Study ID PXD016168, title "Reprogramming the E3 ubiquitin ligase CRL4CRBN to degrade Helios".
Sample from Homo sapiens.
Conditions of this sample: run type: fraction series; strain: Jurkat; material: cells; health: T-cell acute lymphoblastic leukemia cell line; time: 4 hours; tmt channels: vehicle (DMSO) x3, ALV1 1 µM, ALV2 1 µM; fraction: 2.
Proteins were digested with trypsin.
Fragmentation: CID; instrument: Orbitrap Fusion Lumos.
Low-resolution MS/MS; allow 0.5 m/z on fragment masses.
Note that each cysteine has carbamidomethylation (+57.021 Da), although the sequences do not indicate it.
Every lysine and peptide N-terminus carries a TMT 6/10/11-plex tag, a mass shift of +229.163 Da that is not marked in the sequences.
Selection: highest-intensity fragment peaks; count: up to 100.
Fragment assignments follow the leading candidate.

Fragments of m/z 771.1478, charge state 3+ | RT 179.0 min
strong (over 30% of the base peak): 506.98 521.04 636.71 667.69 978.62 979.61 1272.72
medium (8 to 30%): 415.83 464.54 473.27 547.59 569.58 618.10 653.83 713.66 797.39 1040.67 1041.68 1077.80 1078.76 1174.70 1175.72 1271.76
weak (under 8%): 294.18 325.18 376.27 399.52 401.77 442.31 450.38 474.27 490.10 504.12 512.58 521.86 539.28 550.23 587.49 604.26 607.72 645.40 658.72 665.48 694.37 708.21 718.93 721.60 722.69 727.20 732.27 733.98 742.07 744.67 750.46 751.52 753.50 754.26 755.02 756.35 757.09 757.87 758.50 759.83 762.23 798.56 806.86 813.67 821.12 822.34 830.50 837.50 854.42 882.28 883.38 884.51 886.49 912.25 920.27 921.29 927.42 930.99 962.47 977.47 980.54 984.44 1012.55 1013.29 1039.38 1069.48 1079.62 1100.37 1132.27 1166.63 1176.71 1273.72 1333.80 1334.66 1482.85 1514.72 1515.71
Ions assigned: {"y9": 978.62, "y10 +V": 1077.80, "y11 +P": 1174.70, "y12 +P": 1271.76, "y12++": 636.71, "y15++ +KPL": 920.27, "b2 +EN": 473.27, "b3 +K": 830.50, "b3++": 415.83, "b4++ +P": 464.54, "b5 +L": 1040.67, "b5++": 521.04, "b6++ +P": 569.58, "b7++ +P": 618.10, "b8 +V": 1333.80, "b8++": 667.69, "b11++ +PIP": 821.12, "y7-H2O": 750.46, "b2 13C": 474.27, "y9 13C": 979.61, "b5 13C": 1041.68, "y10 13C": 1078.76}
Proposed peptide: ENKPLPPVPIPNLVGIR [99%]
PTMs: only the fixed ones; Elemental formula: C102[13C]8H185N25[15N]2O26; Share of listed intensity explained: 58%; Bonds covered: 8 of 16; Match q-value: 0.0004; Protein match: Mannosyl-oligosaccharide 1,2-alpha-mannosidase IB (MAN1A2, O60476); Protein positions: 152-168